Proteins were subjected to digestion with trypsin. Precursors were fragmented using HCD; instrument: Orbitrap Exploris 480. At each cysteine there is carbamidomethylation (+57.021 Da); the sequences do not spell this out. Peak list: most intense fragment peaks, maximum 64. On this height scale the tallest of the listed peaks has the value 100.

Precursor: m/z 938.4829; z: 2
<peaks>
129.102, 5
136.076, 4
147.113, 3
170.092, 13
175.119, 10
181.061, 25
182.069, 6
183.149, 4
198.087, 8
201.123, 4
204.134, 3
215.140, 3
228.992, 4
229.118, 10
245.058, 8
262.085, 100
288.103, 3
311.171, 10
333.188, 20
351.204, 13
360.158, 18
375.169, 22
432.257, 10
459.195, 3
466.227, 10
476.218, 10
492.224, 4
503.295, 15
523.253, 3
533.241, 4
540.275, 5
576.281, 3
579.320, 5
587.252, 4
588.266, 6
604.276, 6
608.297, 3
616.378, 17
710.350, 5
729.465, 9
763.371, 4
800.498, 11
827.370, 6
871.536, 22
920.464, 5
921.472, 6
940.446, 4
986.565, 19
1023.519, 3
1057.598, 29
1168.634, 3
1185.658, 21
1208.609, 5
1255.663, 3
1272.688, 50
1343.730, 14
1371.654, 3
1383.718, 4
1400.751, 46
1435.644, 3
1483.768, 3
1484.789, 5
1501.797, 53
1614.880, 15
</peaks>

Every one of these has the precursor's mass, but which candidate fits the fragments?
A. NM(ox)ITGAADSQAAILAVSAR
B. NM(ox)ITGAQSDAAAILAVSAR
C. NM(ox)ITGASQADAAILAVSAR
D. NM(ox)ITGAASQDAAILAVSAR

Option C. Totals of matched b and y ions: 18 for A, 19 for B, 21 for C and 19 for D.

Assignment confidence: confident
Assigned peaks:
- y1, 175.119
- b2-CH4SO, 198.087
- internal IT, 215.140
- b2-NH3, 245.058
- b2, 262.085
- b3-CH4SO, 311.171
- y3, 333.188
- b3, 375.169
- y4, 432.257
- b4-NH3, 459.195
- b4, 476.218
- y5, 503.295
- b5, 533.241
- b6-CH4SO, 540.275
- a6, 576.281
- b6-NH3, 587.252
- b6, 604.276
- y6, 616.378
- y7, 729.465
- y8, 800.498
- y9, 871.536
- y10, 986.565
- y11, 1057.598
- y12-NH3, 1168.634
- y12, 1185.658
- y13-NH3, 1255.663
- y13, 1272.688
- y14, 1343.730
- y15-NH3, 1383.718
- y15, 1400.751
- y16, 1501.797
- y17, 1614.880